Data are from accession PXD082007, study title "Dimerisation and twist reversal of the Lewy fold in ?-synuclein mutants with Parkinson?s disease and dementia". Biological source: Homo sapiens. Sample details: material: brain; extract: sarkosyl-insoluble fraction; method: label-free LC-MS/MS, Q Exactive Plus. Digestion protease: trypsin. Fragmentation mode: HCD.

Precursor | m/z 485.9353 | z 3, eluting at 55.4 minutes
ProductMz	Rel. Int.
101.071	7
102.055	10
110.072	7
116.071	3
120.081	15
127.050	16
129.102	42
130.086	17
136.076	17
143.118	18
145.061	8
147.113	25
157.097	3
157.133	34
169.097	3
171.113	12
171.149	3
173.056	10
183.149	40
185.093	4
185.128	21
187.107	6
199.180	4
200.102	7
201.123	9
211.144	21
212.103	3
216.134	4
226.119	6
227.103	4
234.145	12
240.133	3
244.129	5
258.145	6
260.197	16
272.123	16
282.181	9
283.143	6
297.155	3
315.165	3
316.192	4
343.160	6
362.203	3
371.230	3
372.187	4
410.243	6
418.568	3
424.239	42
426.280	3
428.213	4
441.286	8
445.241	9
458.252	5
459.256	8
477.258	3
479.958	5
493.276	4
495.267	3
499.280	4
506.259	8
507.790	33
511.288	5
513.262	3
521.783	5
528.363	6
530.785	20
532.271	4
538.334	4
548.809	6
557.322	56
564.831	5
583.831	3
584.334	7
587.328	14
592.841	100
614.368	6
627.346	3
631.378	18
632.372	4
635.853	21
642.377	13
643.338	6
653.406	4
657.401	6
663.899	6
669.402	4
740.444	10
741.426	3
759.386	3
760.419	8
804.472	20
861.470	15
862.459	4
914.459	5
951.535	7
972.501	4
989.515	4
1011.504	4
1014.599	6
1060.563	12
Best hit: GDVAVVRINSPNSK, probability 99%
PTMs: none
Elemental formula: C61H106N20O21
Error: -0.0 ppm
Share of listed intensity explained: 37%
Backbone bonds with an ion: 9 of 13
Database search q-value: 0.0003
Source protein: Trifunctional enzyme subunit alpha, mitochondrial (HADHA, P40939)
Taxon: Homo sapiens
Residues the ladder does not order: G1-D2, R7-N9, P11-N12
Ion assignments:
| m/z | ion |
|---|---|
| 147.113 | y1 |
| 234.145 | y2 |
| 445.241 | y4 |
| 532.271 | y5 |
| 458.252 | y8^2 |
| 507.790 | y9^2 |
| 557.322 | y10^2 |
| 592.841 | y11^2 |
| 642.377 | y12^2 |
| 173.056 | b2 |
| 272.123 | b3 |
| 343.160 | b4 |
| 129.102 | y1-H2O |
| 130.086 | y1-NH3 |
| 216.134 | y2-H2O |
| 428.213 | y4-NH3 |
| 499.280 | y9-NH3^2 |
| 548.809 | y10-NH3^2 |
| 583.831 | y11-H2O^2 |
| 584.334 | y11-NH3^2 |
| 145.061 | a2 |
| 244.129 | a3 |
| 315.165 | a4 |
| 426.280 | internal-AVVR |
Probable second peptide in the scan: LAPLAQTEGGKEIK (3+), giving b2 185.128, y2 260.197, b3 282.181, y6 631.378, y7 760.419, y8 861.470, y10 1060.563